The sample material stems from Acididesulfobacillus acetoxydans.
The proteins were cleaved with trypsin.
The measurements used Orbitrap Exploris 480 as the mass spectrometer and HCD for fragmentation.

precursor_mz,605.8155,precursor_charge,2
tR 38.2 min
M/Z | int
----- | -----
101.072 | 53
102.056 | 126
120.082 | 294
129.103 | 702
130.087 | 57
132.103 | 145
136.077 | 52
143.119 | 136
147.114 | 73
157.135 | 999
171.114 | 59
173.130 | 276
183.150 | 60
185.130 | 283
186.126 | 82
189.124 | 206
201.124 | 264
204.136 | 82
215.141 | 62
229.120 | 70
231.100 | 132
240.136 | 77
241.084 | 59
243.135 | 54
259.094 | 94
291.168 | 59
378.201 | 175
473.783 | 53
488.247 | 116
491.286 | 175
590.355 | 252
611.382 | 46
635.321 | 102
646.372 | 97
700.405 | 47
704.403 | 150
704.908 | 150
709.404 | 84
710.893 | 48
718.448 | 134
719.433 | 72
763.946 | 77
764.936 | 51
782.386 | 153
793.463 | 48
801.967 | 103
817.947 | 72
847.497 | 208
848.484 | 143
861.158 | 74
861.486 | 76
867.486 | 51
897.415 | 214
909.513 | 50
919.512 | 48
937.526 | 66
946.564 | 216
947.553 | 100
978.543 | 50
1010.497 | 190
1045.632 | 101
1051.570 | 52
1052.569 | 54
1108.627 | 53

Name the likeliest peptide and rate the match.
SILDFFPESR (confidence 0.99)

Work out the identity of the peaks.
E immonium (102.056); F immonium (120.082); a2 (173.130); b2 (201.124); y4 (488.247); y5 (635.321); y6 (782.386); y7 (897.415); y8 (1010.497)
Likely also present: ALEEPLRQIANNAGKEGSVVVEKVLSSGK, charge 5, m/z 605.34; its peaks: y1 (147.114); b2 (185.130); y2 (204.136); y3 (291.168); y4 (378.201); y5 (491.286); y6 (590.355); y7 (718.448); y8 (847.497); y9 (946.564); y10 (1045.632)